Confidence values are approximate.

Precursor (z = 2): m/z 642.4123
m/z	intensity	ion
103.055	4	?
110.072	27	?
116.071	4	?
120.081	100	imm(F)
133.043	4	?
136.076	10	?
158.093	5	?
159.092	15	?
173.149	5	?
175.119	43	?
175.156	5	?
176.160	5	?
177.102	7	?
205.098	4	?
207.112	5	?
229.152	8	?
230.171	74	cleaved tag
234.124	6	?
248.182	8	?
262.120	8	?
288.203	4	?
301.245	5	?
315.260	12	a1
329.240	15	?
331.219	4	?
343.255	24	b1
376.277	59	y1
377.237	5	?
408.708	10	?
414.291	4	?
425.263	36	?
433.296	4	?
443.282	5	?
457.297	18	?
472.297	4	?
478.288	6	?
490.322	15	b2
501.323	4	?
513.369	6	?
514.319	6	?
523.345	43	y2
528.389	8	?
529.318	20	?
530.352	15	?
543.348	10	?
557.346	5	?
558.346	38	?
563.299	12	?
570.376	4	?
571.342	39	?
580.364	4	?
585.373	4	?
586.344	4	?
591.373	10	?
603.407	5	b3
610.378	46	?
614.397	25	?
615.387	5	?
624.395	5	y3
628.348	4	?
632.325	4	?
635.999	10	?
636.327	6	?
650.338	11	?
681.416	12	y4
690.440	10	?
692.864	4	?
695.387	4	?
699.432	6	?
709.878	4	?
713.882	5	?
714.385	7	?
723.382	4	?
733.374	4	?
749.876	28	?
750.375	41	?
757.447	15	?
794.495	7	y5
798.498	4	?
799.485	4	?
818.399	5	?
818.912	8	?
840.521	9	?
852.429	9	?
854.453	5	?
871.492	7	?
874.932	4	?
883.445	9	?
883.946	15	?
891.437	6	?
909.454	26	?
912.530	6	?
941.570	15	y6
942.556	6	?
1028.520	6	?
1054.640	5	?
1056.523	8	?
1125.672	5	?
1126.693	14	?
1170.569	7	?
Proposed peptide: (tmt)-IFIGTFK(tmt)
Reliability: 99%
PTMs: a TMT 6/10/11-plex tag on the N-terminus and a TMT 6/10/11-plex tag on K7; Chemical formula: C58[13C]8H104N10[15N]2O13; Calculated mass: 1282.8055 Da; Explained intensity: 29%; Measured neutral mass: 1282.810 Da; Order not fixed by the main ion series: none
Another precursor seems to contribute: (tmt)-FGESTTGFNFSFK(tmt) (3+, m/z 643.01): y3 = 610.378; b4 = 650.338; y4 = 757.447; b6 = 852.429; y5 = 871.492; b7 = 909.454; b8 = 1056.523; b9 = 1170.569

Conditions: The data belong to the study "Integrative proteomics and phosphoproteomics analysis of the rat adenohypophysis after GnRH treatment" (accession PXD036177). The sample under study is from Rattus norvegicus. Sample details: material: adenohypophysis; multiplexed conditions: negative control and GnRH (gonadorelin) treated. Proteolytic enzyme: trypsin. These are HCD spectra acquired on Q Exactive HF.